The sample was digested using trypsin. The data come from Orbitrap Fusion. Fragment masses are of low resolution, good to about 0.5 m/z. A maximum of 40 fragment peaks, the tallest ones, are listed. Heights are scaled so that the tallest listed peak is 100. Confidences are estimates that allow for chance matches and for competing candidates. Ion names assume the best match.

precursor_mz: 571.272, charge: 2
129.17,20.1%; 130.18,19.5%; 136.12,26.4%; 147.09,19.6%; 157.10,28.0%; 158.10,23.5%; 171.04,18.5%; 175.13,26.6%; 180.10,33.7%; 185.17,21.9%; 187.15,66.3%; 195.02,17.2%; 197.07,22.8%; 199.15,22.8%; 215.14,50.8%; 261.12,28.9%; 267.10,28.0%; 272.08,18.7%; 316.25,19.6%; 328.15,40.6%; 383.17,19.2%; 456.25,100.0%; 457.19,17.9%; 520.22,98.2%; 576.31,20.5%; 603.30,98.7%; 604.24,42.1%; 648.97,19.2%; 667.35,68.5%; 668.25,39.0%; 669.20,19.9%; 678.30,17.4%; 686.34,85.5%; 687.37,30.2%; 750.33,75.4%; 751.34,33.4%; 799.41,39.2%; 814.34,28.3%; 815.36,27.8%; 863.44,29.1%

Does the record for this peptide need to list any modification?
Yes. Modification(s): oxidation on M4 and oxidation on M8.

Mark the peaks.
175.13 (y(1)+), 520.22 (y(4)+), 261.12 (y(4)++), 667.35 (y(5)+), 814.34 (y(6)+), 215.14 (b(2)+), 328.15 (b(3)+), 157.10 (y(1)-H2O+), 197.07 (b(2)-H2O+), 187.15 (a(2)+), 668.25 (y(5)+ iso1)

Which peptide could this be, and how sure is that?
1. DVIM(ox)FPTM(ox)R - very high